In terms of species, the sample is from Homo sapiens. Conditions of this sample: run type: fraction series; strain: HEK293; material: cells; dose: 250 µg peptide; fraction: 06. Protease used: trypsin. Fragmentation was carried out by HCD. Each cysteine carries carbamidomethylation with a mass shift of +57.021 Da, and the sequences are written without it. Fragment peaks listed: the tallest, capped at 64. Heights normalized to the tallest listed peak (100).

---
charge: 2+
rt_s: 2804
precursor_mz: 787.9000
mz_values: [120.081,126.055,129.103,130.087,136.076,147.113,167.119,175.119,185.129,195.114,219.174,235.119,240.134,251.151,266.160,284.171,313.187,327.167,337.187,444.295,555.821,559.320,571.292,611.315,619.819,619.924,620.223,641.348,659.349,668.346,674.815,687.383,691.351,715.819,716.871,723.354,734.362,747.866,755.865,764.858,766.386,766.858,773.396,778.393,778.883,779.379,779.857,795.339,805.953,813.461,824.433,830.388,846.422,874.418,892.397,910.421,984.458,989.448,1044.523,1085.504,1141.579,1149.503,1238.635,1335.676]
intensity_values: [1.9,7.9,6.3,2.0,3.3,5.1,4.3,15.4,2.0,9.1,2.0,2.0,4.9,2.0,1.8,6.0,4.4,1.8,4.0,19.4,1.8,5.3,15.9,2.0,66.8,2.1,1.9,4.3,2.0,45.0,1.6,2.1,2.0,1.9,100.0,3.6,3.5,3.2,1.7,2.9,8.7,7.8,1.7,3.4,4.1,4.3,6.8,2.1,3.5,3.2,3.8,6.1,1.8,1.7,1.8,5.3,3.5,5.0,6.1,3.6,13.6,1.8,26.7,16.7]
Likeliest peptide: AAPPPPGYHQN(+0.98)GVIR
Probability correct: 0.90
Could also be: none found
Modifications: deamidation on N11; Molecular formula: C71H107N21O20; Monoisotopic mass: 1573.8001 Da; Error: -9.3 ppm; Backbone bonds with an ion: 10 of 14; Taxon: Homo sapiens
Fragment assignments: 716.871 is y13^2 | 619.819 is y11^2 | 668.346 is y12^2 | 1238.635 is y11 | 444.295 is y4 | 1335.676 is y12 | 571.292 is y10^2 | 175.119 is y1 | 1141.579 is y10 | 195.114 is int. PP | 1044.523 is y9 | 559.320 is y5 | 240.134 is b3 | 167.119 is int. PP-28 | 337.187 is b4 | 824.433 is y7 | 136.076 is immonium Y | 687.383 is y6